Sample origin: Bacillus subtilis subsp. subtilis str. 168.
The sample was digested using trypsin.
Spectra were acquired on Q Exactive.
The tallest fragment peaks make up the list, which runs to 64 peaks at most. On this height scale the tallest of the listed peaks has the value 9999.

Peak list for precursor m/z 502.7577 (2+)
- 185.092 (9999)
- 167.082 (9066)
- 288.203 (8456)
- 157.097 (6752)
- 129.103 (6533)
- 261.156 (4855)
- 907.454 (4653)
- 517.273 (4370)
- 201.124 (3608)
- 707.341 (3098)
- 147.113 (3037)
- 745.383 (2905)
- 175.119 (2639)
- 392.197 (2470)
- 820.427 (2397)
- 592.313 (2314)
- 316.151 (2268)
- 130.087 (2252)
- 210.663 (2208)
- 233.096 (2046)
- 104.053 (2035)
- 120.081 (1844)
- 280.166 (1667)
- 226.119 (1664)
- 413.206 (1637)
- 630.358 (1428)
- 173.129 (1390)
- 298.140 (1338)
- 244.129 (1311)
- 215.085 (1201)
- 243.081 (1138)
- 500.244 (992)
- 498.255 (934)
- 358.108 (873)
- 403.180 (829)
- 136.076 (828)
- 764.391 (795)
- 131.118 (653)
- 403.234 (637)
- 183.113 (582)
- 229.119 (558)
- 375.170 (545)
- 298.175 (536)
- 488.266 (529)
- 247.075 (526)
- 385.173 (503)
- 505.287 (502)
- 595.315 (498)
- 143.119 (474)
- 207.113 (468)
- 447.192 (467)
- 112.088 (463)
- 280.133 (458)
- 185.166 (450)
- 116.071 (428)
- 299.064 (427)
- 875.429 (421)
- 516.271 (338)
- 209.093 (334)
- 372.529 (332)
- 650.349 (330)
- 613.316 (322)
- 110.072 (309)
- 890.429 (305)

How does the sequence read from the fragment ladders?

For precursor m/z 502.7577 and charge 2+: neutral mass 1003.501 Da.

Reading the y ions from the C-terminus, with water plus a proton (19.018) as the start:
y1 147.113: +128.095 = K
y2 261.156: +114.043 = N
y3 392.197: +131.041 = M
y4 505.287: +113.090 = L/I
y5 592.313: +87.026 = S
y6 707.341: +115.028 = D
y7 820.427: +113.086 = L/I
y8 907.454: +87.027 = S
Gap from the last y ion to MH+: 97.05 = P

b ions read from the N-terminal end; the starting point is a proton (1.007):
b2 185.092: +184.085 = a gap (could be P + S, in either order)
b3 298.175: +113.083 = L/I
b4 413.206: +115.031 = D
b5 500.244: +87.038 = S
b6 613.316: +113.072 = L/I
From the final b ion to the full peptide (MH+, water subtracted): 373.18 = an unread stretch

So the match is PSIDSLMNK, and its mass works out to 1003.501 Da. Telling L from I takes more than these masses.

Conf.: 0.99
Ion assignments: {"y1": 147.113, "y2": 261.156, "y3": 392.197, "y4": 505.287, "y5": 592.313, "y6": 707.341, "y7": 820.427, "y8": 907.454, "b2": 185.092, "b3": 298.175, "b4": 413.206, "b5": 500.244, "b6": 613.316, "y1-H2O": 129.103, "y1-NH3": 130.087, "y2-NH3": 244.129, "y3-NH3": 375.170, "y8-NH3": 890.429, "b2-H2O": 167.082, "b3-H2O": 280.166, "b6-H2O": 595.315, "a2": 157.097, "int(SI-CO)": 173.129, "int(SI-H2O)": 183.113, "int(SI)": 201.124, "int(ID)": 229.119, "int(SID-H2O)": 298.140, "int(SID)": 316.151, "int(DSLM)": 447.192, "immonium M": 104.053}